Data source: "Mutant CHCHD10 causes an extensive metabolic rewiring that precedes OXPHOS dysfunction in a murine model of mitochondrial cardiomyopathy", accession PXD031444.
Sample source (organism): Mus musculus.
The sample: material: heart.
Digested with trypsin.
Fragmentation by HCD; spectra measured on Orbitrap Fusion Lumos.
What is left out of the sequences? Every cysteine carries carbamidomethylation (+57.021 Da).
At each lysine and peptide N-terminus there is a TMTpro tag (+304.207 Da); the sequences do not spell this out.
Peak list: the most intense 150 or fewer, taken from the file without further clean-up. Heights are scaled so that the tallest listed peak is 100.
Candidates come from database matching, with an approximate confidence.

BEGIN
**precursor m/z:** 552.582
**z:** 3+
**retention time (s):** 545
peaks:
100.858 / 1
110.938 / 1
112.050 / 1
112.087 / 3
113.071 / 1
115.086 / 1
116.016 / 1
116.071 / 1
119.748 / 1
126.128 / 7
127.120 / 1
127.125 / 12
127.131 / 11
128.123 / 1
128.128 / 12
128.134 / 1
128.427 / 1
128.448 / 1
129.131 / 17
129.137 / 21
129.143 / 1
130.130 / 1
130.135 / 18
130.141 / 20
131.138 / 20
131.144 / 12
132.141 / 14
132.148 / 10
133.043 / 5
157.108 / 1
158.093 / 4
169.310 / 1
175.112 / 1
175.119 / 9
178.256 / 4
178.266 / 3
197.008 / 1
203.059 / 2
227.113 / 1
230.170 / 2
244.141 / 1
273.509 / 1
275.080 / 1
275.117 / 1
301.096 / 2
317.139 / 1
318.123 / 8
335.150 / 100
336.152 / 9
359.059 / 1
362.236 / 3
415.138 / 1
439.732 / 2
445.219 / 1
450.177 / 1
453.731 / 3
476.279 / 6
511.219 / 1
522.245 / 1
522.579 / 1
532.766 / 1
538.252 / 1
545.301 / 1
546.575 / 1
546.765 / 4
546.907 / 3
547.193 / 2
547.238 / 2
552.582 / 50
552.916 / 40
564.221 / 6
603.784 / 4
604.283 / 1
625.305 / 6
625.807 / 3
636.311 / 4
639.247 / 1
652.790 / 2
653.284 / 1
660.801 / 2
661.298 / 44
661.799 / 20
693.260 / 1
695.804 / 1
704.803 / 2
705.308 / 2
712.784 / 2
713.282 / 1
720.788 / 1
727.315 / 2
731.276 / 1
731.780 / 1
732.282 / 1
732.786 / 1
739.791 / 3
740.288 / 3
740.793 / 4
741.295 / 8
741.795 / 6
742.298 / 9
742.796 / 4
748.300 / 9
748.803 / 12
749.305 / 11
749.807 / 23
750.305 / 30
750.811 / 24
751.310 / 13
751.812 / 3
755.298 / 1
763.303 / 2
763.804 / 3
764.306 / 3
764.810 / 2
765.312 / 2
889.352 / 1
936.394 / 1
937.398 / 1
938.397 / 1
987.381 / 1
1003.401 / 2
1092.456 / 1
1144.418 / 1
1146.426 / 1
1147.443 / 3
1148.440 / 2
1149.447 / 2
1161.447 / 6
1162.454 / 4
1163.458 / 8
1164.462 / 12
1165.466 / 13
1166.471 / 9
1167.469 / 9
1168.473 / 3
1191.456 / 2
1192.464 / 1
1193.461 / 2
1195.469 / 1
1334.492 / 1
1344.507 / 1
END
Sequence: GNCNRGENDCR
Chance of being right: 99%
Close rivals: none
PTMs: only the fixed ones | Elemental formula: C55[13C]7H103N23[15N]2O24S2 | Theoretical neutral mass: 1654.7225 Da | Bonds covered: 9 of 10 | Protein match: Muscleblind-like protein 1 (Mbnl1, Q9JKP5) | Residues: 190-200 | Protein's organism: Mus musculus | Observed mass: 1654.724 Da | Residues whose order the peaks leave open: N4-R5
Ions assigned: R-NH3 immonium 112.087, tag reporter 126.128, tag reporter 127.120, tag reporter 127.125, tag reporter 127.131, tag reporter 128.123, tag reporter 128.128, tag reporter 128.134, tag reporter 129.131, tag reporter 129.137, tag reporter 129.143, tag reporter 130.130, tag reporter 130.135, tag reporter 130.141, tag reporter 131.138, tag reporter 131.144, tag reporter 132.141, tag reporter 132.148, C(cam) immonium 133.043, y1-H2O 157.108, y1-NH3 158.093, y1 175.119, int. NC 275.080, y2-H2O 317.139, y2-NH3 318.123, y2 335.150, y2 M+1 336.152, b1 362.236, b5-NH3++ 445.219, y3 450.177, b5++ 453.731, b2 476.279, b7-NH3++ 538.252, parent-H2O+++ 546.575, b7++ 546.765, parent-NH3+++ 546.907, y4-NH3 547.193, parent-NH3+++ M+1 547.238, parent+++ 552.582, parent+++ M+1 552.916, y4 564.221, b8++ 603.784, b8++ M+1 604.283, b3 636.311, y10-NH3++ 639.247, b9-NH3++ 652.790, b9++ 661.298, b9++ M+1 661.799, y5 693.260, y7-NH3 889.352, y8-NH3 1003.401